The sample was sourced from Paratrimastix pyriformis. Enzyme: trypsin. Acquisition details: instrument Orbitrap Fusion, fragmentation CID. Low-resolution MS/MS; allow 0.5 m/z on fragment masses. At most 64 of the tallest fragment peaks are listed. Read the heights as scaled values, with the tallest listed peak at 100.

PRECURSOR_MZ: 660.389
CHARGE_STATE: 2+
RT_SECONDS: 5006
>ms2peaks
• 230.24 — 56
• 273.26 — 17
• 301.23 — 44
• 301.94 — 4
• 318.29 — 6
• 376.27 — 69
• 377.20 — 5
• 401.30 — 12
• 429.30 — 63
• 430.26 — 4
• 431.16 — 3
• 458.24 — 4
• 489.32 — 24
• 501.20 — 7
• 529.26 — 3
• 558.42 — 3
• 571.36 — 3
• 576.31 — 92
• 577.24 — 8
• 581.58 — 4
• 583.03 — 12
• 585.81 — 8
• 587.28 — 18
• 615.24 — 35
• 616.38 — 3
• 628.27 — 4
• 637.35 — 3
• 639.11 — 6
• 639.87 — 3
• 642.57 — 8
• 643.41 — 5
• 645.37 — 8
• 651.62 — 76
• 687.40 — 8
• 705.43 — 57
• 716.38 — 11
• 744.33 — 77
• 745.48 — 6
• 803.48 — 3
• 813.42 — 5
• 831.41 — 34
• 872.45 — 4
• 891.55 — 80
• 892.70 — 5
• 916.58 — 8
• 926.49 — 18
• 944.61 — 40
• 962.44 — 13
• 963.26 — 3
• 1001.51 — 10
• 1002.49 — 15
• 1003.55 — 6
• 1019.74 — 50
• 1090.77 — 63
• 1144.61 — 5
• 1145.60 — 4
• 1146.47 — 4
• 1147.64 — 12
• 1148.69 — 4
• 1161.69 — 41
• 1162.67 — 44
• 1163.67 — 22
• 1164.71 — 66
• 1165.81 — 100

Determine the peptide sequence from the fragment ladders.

The precursor m/z of 660.389 at charge 2+ translates to a neutral mass of 1318.763 Da.

For the y series, read from the C-terminus and start from water plus a proton (19.018):
y1 376.27: +357.25 = K(+229.16)
y2 489.32: +113.05 = L/I
y3 576.31: +86.99 = S
y4 705.43: +129.12 = E
y5 891.55: +186.12 = W
y6 1019.74: +128.19 = Q
From: last y ion; to: whole peptide (MH+); difference: 300.03 = A with the terminal +229.16

Starting from a proton (1.007), the b series reads from the N-terminus:
b1 301.23: +300.22 = A with the terminal +229.16
b2 429.30: +128.07 = Q
b3 615.24: +185.94 = W
b4 744.33: +129.09 = E
b5 831.41: +87.08 = S
b6 944.61: +113.20 = L/I
From the final b ion to the whole peptide (MH+ minus water): 357.15 = K(+229.16)

The match is the peptide [+229.1629]-AQWESIK[+229.1629]. Its calculated mass is 1318.765 Da. These steps cannot tell L from I.

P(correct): 99%
What each peak is:
  273.26 a1
  301.23 b1
  376.27 y1
  377.20 y1 13C
  401.30 a2
  429.30 b2
  430.26 b2 13C
  489.32 y2
  558.42 y3-H2O
  576.31 y3
  577.24 y3 13C
  587.28 a3
  615.24 b3
  616.38 b3 13C
  651.62 parent-H2O++
  687.40 y4-H2O
  705.43 y4
  716.38 a4
  744.33 b4
  745.48 b4 13C
  803.48 a5
  813.42 b5-H2O
  831.41 b5
  891.55 y5
  892.70 y5 13C
  916.58 a6
  926.49 b6-H2O
  944.61 b6
  1001.51 y6-H2O
  1002.49 y6-NH3
  1003.55 y6-NH3 13C
  1019.74 y6